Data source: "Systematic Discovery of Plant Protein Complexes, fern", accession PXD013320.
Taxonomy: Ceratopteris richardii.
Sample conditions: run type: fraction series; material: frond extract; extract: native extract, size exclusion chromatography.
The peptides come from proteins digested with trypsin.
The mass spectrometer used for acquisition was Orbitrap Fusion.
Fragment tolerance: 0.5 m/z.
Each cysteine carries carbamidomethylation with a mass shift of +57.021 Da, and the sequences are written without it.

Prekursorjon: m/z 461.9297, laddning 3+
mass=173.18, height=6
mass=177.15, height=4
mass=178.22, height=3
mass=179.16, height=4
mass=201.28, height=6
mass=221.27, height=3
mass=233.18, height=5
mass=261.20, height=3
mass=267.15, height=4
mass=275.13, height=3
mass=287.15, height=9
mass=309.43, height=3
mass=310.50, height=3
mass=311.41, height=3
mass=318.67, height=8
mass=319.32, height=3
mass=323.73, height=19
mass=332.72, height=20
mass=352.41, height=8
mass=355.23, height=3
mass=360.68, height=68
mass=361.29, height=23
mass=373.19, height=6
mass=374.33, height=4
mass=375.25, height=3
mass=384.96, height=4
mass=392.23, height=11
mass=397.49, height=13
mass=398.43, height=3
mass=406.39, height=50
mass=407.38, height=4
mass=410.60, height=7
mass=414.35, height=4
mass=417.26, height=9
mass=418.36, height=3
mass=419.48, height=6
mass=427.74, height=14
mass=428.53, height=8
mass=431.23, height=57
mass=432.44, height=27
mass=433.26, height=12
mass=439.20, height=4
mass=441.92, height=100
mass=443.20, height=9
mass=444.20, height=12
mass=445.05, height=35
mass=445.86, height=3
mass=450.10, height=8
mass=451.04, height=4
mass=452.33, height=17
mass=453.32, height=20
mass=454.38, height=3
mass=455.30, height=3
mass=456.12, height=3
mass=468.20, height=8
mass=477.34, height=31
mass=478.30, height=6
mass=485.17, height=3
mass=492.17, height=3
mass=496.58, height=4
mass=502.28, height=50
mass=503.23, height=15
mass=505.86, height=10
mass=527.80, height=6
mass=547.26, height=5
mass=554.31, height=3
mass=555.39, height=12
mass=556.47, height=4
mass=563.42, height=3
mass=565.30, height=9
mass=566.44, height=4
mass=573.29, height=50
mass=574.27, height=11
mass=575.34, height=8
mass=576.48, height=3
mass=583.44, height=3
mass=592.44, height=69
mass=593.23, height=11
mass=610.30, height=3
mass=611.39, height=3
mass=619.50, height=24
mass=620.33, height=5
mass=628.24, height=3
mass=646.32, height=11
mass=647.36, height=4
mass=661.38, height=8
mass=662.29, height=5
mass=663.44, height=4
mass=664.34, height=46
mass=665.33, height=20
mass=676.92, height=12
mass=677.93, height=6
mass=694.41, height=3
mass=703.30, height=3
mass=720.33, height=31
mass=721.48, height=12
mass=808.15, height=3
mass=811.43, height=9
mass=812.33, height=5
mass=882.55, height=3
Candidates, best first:
#1 VHGLASVFAAGVQK - 0.99
Modifications: none
Monoisotopic mass: 1382.7670 Da
Mass error: +0.2 ppm
Explained intensity: 55%
Backbone bonds with an ion: 8 of 13
Protein's organism: Ceratopteris richardii
Measured neutral mass: 1382.767 Da
Fragment assignments: [(275.13, "y2"), (287.15, "y6(2+)"), (323.73, "b7-H2O(2+)"), (332.72, "b7(2+)"), (360.68, "y7(2+)"), (406.39, "b8(2+)"), (431.23, "y4"), (441.92, "b9(2+)"), (468.20, "b10-H2O(2+)"), (477.34, "b10(2+)"), (502.28, "y5"), (503.23, "y5 isotope"), (505.86, "b11(2+)"), (555.39, "b12(2+) or y6-H2O"), (565.30, "b6"), (566.44, "b6 isotope"), (573.29, "y6"), (619.50, "b13(2+)"), (646.32, "b7-H2O"), (647.36, "b7-H2O isotope"), (664.34, "b7"), (665.33, "b7 isotope"), (720.33, "y7"), (721.48, "y7 isotope"), (811.43, "b8"), (812.33, "b8 isotope"), (882.55, "b9")]